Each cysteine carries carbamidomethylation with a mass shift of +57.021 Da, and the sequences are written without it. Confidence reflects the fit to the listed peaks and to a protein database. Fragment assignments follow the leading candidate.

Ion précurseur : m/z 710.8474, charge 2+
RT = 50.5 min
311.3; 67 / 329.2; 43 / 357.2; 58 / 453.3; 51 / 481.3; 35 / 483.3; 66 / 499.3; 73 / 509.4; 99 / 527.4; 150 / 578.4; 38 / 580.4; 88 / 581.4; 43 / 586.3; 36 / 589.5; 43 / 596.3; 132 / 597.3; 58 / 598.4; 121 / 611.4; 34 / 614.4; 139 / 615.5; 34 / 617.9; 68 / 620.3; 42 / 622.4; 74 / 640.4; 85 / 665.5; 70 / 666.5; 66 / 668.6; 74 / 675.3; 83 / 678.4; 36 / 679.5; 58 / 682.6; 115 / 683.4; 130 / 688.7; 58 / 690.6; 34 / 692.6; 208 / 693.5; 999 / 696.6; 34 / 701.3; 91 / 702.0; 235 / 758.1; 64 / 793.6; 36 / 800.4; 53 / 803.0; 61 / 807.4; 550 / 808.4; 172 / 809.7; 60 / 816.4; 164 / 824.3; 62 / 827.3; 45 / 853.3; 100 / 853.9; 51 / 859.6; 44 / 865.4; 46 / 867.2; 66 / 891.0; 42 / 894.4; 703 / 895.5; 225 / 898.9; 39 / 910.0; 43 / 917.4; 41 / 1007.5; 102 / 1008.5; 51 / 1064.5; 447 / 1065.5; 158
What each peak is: {"894.4": "y7", "807.4": "y6", "1064.5": "y9", "702.0": "precursor-H2O++", "895.5": "y7 isotope", "808.4": "y6 isotope", "1065.5": "y9 isotope", "527.4": "b6", "614.4": "b7", "596.3": "b7-H2O", "683.4": "a8", "1007.5": "y8", "509.4": "b6-H2O", "580.4": "y10-H2O++", "675.3": "y12++", "499.3": "a6", "617.9": "y11++", "357.2": "b4", "597.3": "b7-H2O isotope", "453.3": "y3", "1008.5": "y8 isotope", "329.2": "a4", "586.3": "a7", "615.5": "b7 isotope"}
Suggested sequence: ADGIGLSPEQFMR
How sure: 0.99
Lower-ranked matches: none
Intensity explained: 53%
Cleavages seen: 7 of 12
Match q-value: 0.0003
Taxon: Chlamydomonas reinhardtii
Neutral mass: 1419.680 Da
Order taken from the database: G3-I4, P8-Q10, F11-R13

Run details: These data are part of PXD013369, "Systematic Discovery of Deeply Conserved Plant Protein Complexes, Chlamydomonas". The sample analysed here came from Chlamydomonas reinhardtii. Conditions of this sample: run type: fraction series; material: whole cells; fraction: 50. Proteins were digested with trypsin. The spectra were recorded with CID fragmentation. Fragments were measured at unit resolution, so match them within 0.5 m/z.